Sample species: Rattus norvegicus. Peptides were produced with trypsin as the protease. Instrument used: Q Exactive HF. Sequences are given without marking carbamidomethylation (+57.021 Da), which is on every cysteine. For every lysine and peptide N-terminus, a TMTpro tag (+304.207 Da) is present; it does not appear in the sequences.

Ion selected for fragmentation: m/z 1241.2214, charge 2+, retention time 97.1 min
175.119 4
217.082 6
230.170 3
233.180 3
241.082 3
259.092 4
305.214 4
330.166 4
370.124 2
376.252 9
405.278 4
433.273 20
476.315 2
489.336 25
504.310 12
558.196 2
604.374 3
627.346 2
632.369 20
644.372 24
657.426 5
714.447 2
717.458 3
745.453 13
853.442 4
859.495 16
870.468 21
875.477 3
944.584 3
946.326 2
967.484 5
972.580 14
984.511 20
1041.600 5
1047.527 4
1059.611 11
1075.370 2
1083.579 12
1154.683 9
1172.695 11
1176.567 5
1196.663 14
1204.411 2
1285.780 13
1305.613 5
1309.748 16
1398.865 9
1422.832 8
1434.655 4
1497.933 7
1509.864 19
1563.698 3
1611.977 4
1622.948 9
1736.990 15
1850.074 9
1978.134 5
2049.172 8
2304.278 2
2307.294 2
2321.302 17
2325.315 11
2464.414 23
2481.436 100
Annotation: [(175.119, "y1"), (644.372, "y6"), (870.468, "y8"), (984.511, "y9"), (1083.579, "y10"), (1196.663, "y11"), (1309.748, "y12"), (1422.832, "y13"), (1509.864, "y14"), (1622.948, "y15"), (1736.990, "y16"), (1850.074, "y17"), (1978.134, "y18"), (2049.172, "y19"), (433.273, "b1"), (504.310, "b2"), (632.369, "b3"), (745.453, "b4"), (859.495, "b5"), (972.580, "b6"), (1059.611, "b7"), (1172.695, "b8"), (1285.780, "b9"), (1398.865, "b10"), (1497.933, "b11"), (1611.977, "b12"), (627.346, "y6-NH3"), (853.442, "y8-NH3"), (967.484, "y9-NH3"), (1041.600, "b7-H2O"), (1154.683, "b8-H2O"), (405.278, "a1"), (476.315, "a2"), (604.374, "a3"), (717.458, "a4"), (944.584, "a6"), (2481.436, "precursor"), (305.214, "cleaved tag")]
Top hit: QAQLNLSILLVNPEGPTLTR (0.99)
Modified residues: only the fixed ones
Chemical formula: C104[13C]7H190N28[15N]2O33
Precursor mass error: -0.2 ppm
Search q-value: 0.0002